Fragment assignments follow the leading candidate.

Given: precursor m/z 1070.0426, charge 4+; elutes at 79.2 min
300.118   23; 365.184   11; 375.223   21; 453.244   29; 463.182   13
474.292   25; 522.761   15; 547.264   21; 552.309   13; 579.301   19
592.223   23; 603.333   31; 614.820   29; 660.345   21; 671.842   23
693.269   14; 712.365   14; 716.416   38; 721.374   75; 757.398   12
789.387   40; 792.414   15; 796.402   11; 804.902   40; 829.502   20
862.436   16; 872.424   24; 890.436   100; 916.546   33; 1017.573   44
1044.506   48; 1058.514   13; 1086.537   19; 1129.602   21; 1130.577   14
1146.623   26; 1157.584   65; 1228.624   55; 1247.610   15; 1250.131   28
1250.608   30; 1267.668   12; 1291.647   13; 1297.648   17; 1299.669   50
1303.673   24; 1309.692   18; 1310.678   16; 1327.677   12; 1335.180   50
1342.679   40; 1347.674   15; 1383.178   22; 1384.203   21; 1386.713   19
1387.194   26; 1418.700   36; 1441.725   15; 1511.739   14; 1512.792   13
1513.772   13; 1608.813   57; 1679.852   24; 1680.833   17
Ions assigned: y3 +VEK 375.223, y4 +V 474.292, y5 +E 603.333, y6 +I 716.416, y7 +L 829.502, y8 +S 916.546, y9 +T 1017.573, y10 +E 1146.623, y11 +Y 1309.692, y13 +SD 1511.739, y14 +P 1608.813, y14(2+) 804.902, y15 +A 1679.852, y22(2+) 1247.610, y24(2+) +TV 1347.674, y25(2+) +A 1383.178, y26(2+) +A 1418.700, b4 547.264, b5 +I 660.345, b6 +E 789.387, b7 +T 890.436, b9 +PG 1044.506, b9(2+) 522.761, b10 +L 1157.584, b10(2+) 579.301, b11 +A 1228.624, b11(2+) 614.820, b12 +N 1342.679, b12(2+) 671.842, b13 +V 1441.725, b13(2+) 721.374, b14 +A 1512.792, b15(2+) +A 792.414, b23(2+) 1250.131, b24(2+) +V 1299.669, b25(2+) +A 1335.180, y10-NH3 1129.602, y14-NH3(2+) 796.402, y26-CH4SO(2+) 1386.713, b7-H2O 872.424, b13-H2O(2+) 712.365, a7 862.436, PSD internal 300.118, PGLAN internal 453.244, PSDY internal 463.182, PGLANV internal 552.309, PSDYE internal 592.223, PSDYET internal 693.269
Best candidate: FRQDIETPGLANVAATVM(+15.99)NLHGFVAPSDYETSLIEVVEK
Probability correct: 98%
Modified residues: oxidation on M18
Chemical formula: C190H298N48O62S
Mass error: +1.2 ppm
Matched intensity: 84%
Bond coverage: 25 of 38
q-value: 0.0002

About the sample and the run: Derived from Arabidopsis thaliana. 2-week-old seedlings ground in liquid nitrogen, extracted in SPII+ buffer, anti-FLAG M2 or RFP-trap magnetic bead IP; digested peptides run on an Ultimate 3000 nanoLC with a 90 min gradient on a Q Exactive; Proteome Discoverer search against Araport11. The sample: strain: Col-0; material: seedlings; time: 2 weeks old. Digestion was done with trypsin. Spectra were recorded on Q Exactive using HCD fragmentation.